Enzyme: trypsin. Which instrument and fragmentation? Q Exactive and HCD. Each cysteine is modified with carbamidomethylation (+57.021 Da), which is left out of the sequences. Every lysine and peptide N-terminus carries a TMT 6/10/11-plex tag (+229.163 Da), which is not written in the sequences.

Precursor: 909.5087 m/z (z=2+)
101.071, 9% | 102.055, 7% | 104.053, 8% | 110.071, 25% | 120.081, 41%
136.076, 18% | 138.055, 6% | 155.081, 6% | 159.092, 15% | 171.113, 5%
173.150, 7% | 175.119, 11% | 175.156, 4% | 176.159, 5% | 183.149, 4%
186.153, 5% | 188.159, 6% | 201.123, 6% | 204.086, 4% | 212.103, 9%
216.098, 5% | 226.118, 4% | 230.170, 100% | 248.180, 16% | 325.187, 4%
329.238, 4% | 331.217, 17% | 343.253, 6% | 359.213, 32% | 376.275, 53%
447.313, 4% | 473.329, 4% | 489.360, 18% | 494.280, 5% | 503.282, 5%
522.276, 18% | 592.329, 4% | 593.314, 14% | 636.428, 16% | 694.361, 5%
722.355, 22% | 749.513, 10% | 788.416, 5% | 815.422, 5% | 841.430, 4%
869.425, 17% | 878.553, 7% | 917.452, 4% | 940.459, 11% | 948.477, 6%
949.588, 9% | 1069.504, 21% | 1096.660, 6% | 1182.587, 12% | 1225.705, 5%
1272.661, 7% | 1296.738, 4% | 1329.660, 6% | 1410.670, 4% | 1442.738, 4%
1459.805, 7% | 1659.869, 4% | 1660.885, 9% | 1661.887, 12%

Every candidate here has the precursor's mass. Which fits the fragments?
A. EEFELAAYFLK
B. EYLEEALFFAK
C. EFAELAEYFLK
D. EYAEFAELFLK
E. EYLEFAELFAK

D: EYAEFAELFLK. Matching b and y ions: 9 for A, 8 for B, 8 for C, 20 for D and 8 for E.

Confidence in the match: confident
Annotated peaks: 102.055 Imm-E | 120.081 Imm-F | 136.076 Imm-Y | 230.170 cleaved tag | 331.217 a1 | 359.213 b1 | 376.275 y1 | 489.360 y2 | 494.280 a2 | 522.276 b2 | 593.314 b3 | 636.428 y3 | 694.361 a4 | 722.355 b4 | 749.513 y4 | 841.430 a5 | 869.425 b5 | 878.553 y5 | 940.459 b6 | 949.588 y6 | 1069.504 b7 | 1096.660 y7 | 1182.587 b8 | 1225.705 y8 | 1296.738 y9 | 1329.660 b9 | 1442.738 b10 | 1459.805 y10